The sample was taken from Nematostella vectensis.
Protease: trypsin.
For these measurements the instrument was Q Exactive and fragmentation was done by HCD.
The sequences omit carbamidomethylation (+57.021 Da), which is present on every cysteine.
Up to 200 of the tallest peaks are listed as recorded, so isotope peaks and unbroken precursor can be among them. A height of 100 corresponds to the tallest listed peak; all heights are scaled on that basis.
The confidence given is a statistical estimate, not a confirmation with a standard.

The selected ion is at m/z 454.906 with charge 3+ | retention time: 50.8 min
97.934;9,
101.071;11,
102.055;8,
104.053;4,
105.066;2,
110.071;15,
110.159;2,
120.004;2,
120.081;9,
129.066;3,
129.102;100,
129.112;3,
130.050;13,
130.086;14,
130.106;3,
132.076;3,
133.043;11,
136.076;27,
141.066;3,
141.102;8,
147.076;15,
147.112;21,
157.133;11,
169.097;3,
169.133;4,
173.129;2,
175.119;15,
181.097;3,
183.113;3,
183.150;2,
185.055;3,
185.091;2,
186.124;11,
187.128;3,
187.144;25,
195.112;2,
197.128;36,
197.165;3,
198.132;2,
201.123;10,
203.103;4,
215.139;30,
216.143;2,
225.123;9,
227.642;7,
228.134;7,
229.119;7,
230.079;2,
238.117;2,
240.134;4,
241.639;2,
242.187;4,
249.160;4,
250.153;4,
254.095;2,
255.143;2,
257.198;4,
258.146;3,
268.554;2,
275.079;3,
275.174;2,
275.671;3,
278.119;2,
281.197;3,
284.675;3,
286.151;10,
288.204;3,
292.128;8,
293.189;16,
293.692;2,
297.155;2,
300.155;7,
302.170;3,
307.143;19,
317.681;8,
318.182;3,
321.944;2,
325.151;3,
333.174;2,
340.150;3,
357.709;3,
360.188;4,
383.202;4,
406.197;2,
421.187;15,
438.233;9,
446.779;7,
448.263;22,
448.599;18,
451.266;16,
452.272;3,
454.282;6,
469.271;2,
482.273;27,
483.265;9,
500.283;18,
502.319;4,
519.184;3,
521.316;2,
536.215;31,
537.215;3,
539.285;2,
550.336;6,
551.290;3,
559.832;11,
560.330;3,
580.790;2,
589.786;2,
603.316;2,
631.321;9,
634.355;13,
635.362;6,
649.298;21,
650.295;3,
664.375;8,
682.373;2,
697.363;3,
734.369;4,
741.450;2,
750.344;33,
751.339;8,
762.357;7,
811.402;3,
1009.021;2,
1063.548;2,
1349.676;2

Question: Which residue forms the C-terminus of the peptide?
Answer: Lysine (K).

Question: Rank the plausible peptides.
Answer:
* GKINSITLDNCK | 0.99

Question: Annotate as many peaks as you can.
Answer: 129.10 y1-H2O; 750.34 y6; 536.22 y4; 482.27 b5-H2O; 147.11 y1; 649.30 y5; 307.14 y2; 500.28 b5; 421.19 y3; 130.09 y1-NH3; 133.04 immonium C(cam); 186.12 b2; 141.10 b3-H2O^2; 537.22 y4 iso1; 325.15 y5^2; 519.18 y4-NH3; 357.71 b7^2; 281.20 b3-H2O; 187.13 b2 iso1; 169.10 b2-NH3; 302.17 int(SIT); 241.64 b5-H2O^2; 580.79 y10-NH3^2

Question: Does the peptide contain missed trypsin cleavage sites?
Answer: 1 missed, following K2.